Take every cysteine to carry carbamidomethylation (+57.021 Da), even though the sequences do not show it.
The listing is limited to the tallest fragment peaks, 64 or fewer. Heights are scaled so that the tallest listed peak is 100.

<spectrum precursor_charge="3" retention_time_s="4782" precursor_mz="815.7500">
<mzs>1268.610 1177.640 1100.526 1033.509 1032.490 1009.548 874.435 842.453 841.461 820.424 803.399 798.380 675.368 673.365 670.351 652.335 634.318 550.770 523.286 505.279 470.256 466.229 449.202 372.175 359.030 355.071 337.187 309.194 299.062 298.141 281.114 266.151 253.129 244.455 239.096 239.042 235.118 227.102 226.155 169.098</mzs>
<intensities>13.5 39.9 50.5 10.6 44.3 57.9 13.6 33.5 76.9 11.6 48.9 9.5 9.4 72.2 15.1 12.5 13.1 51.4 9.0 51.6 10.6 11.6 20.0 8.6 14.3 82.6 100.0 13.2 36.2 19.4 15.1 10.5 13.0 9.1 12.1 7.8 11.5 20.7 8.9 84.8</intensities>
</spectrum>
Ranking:
1. PAPAPAPAPAPAPAPAPEAPKEPAFD 99%
Intensity explained: 69% | Backbone bonds with an ion: 13 of 25 | Source protein: Myosin light chain 4 (MYL4, P12829) | Location: 15-40 | Measured neutral mass: 2444.228 Da | Order not shown by the fragments: P1-A2, P5-A6, P7-A8, P9-A10, P11-A12, P13-A14, P15-A16, P17-E18, P20-E22, P23-A24, F25-D26
What each peak is:
ion	m/z
y2	281.114
y4	449.202
y7	803.399
y8	874.435
y10	1100.526
y10^2+	550.770
y12	1268.610
b2	169.098
b3	266.151
b4	337.187
b6	505.279
b8	673.365
b10	841.461
b12	1009.548
b14	1177.640
a4	309.194
int(PK)	226.155
int(PE)	227.102
int(APE)	298.141
int(PAPEA)	466.229
int(PEAPK)	523.286
int(PEAPKE)	652.335

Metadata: Source species: Homo sapiens. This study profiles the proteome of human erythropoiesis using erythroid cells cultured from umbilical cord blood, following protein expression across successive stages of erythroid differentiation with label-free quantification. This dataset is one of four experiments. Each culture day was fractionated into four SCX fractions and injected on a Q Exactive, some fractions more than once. The sample: material: erythroid cells differentiated from umbilical cord blood; fraction: SCX fraction 2; method: label-free, Q Exactive. Peptides were fragmented with HCD.